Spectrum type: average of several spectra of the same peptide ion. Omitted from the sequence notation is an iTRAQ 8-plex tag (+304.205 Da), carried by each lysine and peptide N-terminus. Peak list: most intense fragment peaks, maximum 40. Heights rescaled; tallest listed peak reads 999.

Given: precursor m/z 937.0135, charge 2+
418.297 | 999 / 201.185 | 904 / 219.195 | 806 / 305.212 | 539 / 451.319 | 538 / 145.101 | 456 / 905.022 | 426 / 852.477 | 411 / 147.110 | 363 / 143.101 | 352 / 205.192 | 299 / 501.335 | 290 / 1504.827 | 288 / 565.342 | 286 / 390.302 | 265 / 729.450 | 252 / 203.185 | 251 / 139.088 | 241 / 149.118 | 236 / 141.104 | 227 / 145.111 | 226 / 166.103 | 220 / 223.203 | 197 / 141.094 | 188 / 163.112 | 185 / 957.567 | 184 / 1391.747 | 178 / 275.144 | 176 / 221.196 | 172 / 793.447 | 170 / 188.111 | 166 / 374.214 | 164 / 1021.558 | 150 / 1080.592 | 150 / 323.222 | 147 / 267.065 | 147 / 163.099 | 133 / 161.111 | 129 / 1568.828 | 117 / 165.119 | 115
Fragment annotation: 451.319 [y1]; 852.477 [y5]; 1080.592 [y7]; 418.297 [b1]; 565.342 [b2]; 793.447 [b4]; 1021.558 [b6]; 1391.747 [y10-CH4SO]; 501.335 [b2-CH4SO]; 729.450 [b4-CH4SO]; 957.567 [b6-CH4SO]; 390.302 [a1]; 905.022 [precursor-CH4SO^2+]; 305.212 [intact tag]
Suggested sequence: IM[Oxidation]IDLDGTENK [99%]
Modified residues: oxidation on M2; Formula: C66[13C]14H137N19[15N]2O27S; Backbone bonds with an ion: 5 of 10; Order not fixed by the main ion series: I3-D4, L5-D6, G7-N10

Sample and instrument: Species of origin: Escherichia coli. Tandem mass spectra were obtained by HCD.